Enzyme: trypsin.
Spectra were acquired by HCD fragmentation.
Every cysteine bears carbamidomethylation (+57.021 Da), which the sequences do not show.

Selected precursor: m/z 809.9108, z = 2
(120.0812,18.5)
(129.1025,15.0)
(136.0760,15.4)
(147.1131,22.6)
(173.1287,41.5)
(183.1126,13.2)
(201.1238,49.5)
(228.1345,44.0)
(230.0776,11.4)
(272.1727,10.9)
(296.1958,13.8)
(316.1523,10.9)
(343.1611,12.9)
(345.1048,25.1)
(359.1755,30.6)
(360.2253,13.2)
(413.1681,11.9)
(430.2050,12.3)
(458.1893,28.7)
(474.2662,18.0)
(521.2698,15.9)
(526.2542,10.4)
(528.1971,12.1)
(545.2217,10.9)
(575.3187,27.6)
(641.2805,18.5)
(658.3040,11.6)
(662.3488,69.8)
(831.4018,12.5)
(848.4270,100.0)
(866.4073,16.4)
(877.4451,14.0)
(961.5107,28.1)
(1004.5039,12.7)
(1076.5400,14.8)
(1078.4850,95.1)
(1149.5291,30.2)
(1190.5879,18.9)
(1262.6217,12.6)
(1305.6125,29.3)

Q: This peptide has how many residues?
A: The peptide is 14 residues long.

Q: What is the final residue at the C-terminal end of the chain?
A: Lysine, symbol K.

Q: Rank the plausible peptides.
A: LSIDNDIWSTNNVK (99%)

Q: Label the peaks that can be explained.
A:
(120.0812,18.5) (?)
(129.1025,15.0) (y1-H2O)
(136.0760,15.4) (?)
(147.1131,22.6) (y1)
(173.1287,41.5) (a2)
(183.1126,13.2) (b2-H2O)
(201.1238,49.5) (b2)
(228.1345,44.0) (?)
(230.0776,11.4) (int. DN)
(272.1727,10.9) (?)
(296.1958,13.8) (b3-H2O)
(316.1523,10.9) (int. SID)
(343.1611,12.9) (int. IDN)
(345.1048,25.1) (int. DND)
(359.1755,30.6) (?)
(360.2253,13.2) (y3)
(413.1681,11.9) (?)
(430.2050,12.3) (?)
(458.1893,28.7) (int. IDND)
(474.2662,18.0) (y4)
(521.2698,15.9) (?)
(526.2542,10.4) (b5-NH3)
(528.1971,12.1) (?)
(545.2217,10.9) (?)
(575.3187,27.6) (y5)
(641.2805,18.5) (b6-NH3)
(658.3040,11.6) (b6)
(662.3488,69.8) (y6)
(831.4018,12.5) (y7-NH3)
(848.4270,100.0) (y7)
(866.4073,16.4) (?)
(877.4451,14.0) (?)
(961.5107,28.1) (y8)
(1004.5039,12.7) (?)
(1076.5400,14.8) (y9)
(1078.4850,95.1) (?)
(1149.5291,30.2) (?)
(1190.5879,18.9) (y10)
(1262.6217,12.6) (?)
(1305.6125,29.3) (y11)
Another precursor seems to contribute: LNMLAPDVMDSATSR/2 at m/z 810.89, with b2 (228.1345), b3 (359.1755), y5 (521.2698), y8 (866.4073), y10 (1078.4850), y11 (1149.5291)